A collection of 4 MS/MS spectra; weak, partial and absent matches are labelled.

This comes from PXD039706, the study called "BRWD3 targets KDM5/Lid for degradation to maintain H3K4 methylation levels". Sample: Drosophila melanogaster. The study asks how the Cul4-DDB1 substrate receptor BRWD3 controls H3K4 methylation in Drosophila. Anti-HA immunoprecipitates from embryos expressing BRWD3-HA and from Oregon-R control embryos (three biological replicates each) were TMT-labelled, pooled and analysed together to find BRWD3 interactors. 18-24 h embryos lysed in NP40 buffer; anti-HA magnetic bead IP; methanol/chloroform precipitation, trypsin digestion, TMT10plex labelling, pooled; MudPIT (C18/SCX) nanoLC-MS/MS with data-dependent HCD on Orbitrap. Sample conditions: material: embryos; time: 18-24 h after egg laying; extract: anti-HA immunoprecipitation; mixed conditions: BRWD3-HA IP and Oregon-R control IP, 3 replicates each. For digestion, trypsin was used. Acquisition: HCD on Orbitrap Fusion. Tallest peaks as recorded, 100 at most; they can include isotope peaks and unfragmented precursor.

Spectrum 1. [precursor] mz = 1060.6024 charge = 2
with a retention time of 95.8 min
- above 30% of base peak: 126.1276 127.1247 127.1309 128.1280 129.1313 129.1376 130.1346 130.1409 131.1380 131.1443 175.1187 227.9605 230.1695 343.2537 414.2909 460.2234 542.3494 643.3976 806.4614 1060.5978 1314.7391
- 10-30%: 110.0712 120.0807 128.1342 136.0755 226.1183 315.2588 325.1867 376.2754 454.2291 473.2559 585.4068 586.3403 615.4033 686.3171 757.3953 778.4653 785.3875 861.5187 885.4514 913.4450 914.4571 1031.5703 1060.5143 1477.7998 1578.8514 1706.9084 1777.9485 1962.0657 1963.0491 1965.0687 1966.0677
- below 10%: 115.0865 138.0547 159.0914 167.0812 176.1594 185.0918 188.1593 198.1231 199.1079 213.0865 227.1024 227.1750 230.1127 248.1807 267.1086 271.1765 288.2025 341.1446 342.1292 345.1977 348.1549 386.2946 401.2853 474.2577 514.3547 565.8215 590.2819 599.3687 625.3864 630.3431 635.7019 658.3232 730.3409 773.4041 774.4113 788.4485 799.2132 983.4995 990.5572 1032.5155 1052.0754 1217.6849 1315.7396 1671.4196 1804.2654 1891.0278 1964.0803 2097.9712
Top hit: [TMT6plex]-LAQTYPQVEFEALLIR - very strong, 99%
Monoisotopic mass: 2119.1880 Da
Explained intensity: 70%
Order taken from the database: F10-E11, A12-L13
Peak assignments: Imm-F 120.0807; tag reporter 126.1276; tag reporter 127.1247; tag reporter 127.1309; tag reporter 128.1280; tag reporter 128.1342; tag reporter 129.1313; tag reporter 129.1376; tag reporter 130.1346; tag reporter 130.1409; tag reporter 131.1380; tag reporter 131.1443; Imm-Y 136.0755; y1 175.1187; int. PQ-CO 198.1231; int. PQ 226.1183; int. LL 227.1750; int. QT 230.1127; whole tag 230.1695; y2-NH3 271.1765; y2 288.2025; a1 315.2588; int. PQV 325.1867; b1 343.2537; int. FEA 348.1549; a2 386.2946; y3 401.2853; b2 414.2909; int. PQVE 454.2291; a3 514.3547; b3 542.3494; y5 585.4068; a4 615.4033; b4-H2O 625.3864; b4 643.3976; int. PQVEFE 730.3409; a5 778.4653; b5-H2O 788.4485; b5 806.4614; y7 861.5187; y8 990.5572; b7 1031.5703; prec^2 1060.5978; y10 1217.6849; y11 1314.7391; y11 iso1 1315.7396; y12 1477.7998; y13 1578.8514; y14 1706.9084; y15 1777.9485

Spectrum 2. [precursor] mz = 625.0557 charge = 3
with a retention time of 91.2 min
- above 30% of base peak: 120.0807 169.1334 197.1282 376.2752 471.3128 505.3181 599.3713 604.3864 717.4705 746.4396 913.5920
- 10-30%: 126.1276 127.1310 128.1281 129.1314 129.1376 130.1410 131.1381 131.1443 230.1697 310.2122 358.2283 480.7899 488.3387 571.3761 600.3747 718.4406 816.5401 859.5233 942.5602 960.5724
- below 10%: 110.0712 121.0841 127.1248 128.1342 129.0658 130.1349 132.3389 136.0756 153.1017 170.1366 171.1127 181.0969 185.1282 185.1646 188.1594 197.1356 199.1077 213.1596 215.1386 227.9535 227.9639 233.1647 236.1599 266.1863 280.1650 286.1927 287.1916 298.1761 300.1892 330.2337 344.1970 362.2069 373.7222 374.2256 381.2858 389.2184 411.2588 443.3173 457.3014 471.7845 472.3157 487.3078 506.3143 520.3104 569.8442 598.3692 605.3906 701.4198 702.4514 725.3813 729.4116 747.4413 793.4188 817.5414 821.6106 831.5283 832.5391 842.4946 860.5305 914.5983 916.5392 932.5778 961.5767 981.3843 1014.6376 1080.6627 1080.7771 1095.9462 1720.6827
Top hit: [TMT6plex]-GALQFLTPVLVEK[TMT6plex] - very strong, 99%
Monoisotopic mass: 1872.1490 Da
Explained intensity: 90%
Order taken from the database: none
Peak assignments: Imm-F 120.0807; Imm-F iso1 121.0841; tag reporter 126.1276; tag reporter 127.1248; tag reporter 127.1310; tag reporter 128.1281; tag reporter 128.1342; tag reporter 129.1314; tag reporter 129.1376; tag reporter 130.1349; tag reporter 130.1410; tag reporter 131.1381; tag reporter 131.1443; int. PV-CO 169.1334; int. PV-CO iso1 170.1366; int. TP-CO 171.1127; int. TP-H2O 181.0969; int. AL 185.1282; int. VL-CO 185.1646; int. PV 197.1282; int. TP 199.1077; int. VL 213.1596; int. LT 215.1386; whole tag 230.1697; int. TPV-H2O 280.1650; b1 287.1916; int. TPV 298.1761; int. PVL 310.2122; a2 330.2337; int. FLT-H2O 344.1970; b2 358.2283; int. FLT 362.2069; y1 376.2752; int. LQF 389.2184; int. LTPV 411.2588; a3 443.3173; y6^2 457.3014; b3 471.3128; b3 iso1 472.3157; y2-H2O 487.3078; y2 505.3181; a4 571.3761; b4 599.3713; b4 iso1 600.3747; y3 604.3864; y3 iso1 605.3906; y4 717.4705; a5 718.4406; b5-NH3 729.4116; b5 746.4396; b5 iso1 747.4413; y5 816.5401; y5 iso1 817.5414; a6 831.5283; a6 iso1 832.5391; b6-NH3 842.4946; b6 859.5233; b6 iso1 860.5305; y6 913.5920; y6 iso1 914.5983; a7 932.5778; b7-H2O 942.5602; b7 960.5724; b7 iso1 961.5767; y7 1014.6376

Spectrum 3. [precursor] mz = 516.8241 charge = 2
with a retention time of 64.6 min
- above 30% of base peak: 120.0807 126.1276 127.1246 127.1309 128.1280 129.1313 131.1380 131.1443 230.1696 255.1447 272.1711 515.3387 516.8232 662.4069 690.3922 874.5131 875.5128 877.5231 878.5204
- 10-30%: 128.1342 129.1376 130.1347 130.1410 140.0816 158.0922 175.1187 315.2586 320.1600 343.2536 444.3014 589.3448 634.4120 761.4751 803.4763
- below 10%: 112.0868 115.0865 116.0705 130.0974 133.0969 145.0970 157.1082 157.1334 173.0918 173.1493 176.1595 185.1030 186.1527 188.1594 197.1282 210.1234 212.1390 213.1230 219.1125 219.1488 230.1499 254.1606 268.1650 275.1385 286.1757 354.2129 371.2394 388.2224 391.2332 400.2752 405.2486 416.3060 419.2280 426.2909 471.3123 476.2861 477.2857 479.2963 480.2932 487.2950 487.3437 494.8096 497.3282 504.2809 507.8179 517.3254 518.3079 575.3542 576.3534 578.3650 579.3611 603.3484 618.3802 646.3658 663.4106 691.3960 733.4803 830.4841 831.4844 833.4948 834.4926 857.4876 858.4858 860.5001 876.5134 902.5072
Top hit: [TMT6plex]-ITAFVPR - strong, 95%
Monoisotopic mass: 1031.6331 Da
Explained intensity: 73%
Order taken from the database: A3-F4
Peak assignments: Imm-R-NH3 112.0868; Imm-F 120.0807; tag reporter 126.1276; tag reporter 127.1246; tag reporter 127.1309; tag reporter 128.1280; tag reporter 128.1342; tag reporter 129.1313; tag reporter 129.1376; tag reporter 130.1347; tag reporter 130.1410; tag reporter 131.1380; tag reporter 131.1443; int. TA-CO 145.0970; y1-H2O 157.1082; y1-NH3 158.0922; int. TA 173.0918; y1 175.1187; int. VP 197.1282; int. AF 219.1125; whole tag 230.1696; y2-H2O 254.1606; y2-NH3 255.1447; y2 272.1711; a1 315.2586; int. TAF 320.1600; b1 343.2536; y3-NH3 354.2129; y3 371.2394; a2 416.3060; int. TAFV 419.2280; b2-H2O 426.2909; b2 444.3014; a3 487.3437; b3-H2O 497.3282; prec-H2O^2 507.8179; prec^2 516.8232; prec^2 iso1 517.3254; y5 589.3448; a4 634.4120; b4 662.4069; b4 iso1 663.4106; y6 690.3922; y6 iso1 691.3960; a5 733.4803; b5 761.4751

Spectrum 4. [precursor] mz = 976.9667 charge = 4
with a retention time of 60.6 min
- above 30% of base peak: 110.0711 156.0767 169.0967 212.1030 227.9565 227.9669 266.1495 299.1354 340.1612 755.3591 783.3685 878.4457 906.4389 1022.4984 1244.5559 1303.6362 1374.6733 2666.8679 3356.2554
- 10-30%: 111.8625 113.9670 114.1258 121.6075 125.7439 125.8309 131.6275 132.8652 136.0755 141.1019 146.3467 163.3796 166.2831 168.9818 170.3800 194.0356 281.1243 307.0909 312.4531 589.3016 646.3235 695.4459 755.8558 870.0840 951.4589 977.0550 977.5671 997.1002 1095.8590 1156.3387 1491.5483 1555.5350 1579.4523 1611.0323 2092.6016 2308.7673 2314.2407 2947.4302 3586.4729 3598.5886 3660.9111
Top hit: [TMT6plex]-EETGPYPNSVAPPAPEYGAPAAPPAPSAPSSSYGAPSH - weak, 60%
Peak assignments: Imm-H 110.0711; Imm-Y 136.0755; y1 156.0767; int. APP 266.1495; int. PNS-H2O 281.1243; int. PNS 299.1354; y3 340.1612; b3 589.3016; b4 646.3235; y16^2 755.3591; y16^2 iso1 755.8558; a6 878.4457; b6 906.4389; y13 1244.5559; b10 1303.6362; b11 1374.6733